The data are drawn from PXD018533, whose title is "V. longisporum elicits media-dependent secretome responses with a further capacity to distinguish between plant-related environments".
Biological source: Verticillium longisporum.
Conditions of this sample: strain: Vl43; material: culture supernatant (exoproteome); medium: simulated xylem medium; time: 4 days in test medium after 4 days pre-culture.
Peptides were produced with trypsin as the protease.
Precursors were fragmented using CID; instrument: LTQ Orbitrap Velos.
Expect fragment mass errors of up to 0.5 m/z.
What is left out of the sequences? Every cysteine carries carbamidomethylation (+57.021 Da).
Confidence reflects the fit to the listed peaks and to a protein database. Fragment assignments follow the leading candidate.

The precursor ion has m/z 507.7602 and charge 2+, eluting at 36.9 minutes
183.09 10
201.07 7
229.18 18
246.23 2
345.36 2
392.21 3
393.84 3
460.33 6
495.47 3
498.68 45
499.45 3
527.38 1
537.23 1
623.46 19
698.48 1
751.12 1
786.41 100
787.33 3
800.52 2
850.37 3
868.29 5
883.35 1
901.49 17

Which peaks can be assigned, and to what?
201.07: a2+, 229.18: b2+, 246.23: y2+, 345.36: y3+, 392.21: b3+, 393.84: y6++, 460.33: y4+, 498.68: prec-H2O++, 623.46: y5+, 786.41: y6+, 787.33: y6+ 13C, 850.37: b7-H2O+, 901.49: y7+

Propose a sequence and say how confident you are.
LDYYDVVK
Posterior probability: 0.99

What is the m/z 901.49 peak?
What appears at m/z 901.49 is y7+, namely the last 7 residues (DYYDVVK), charge 1+.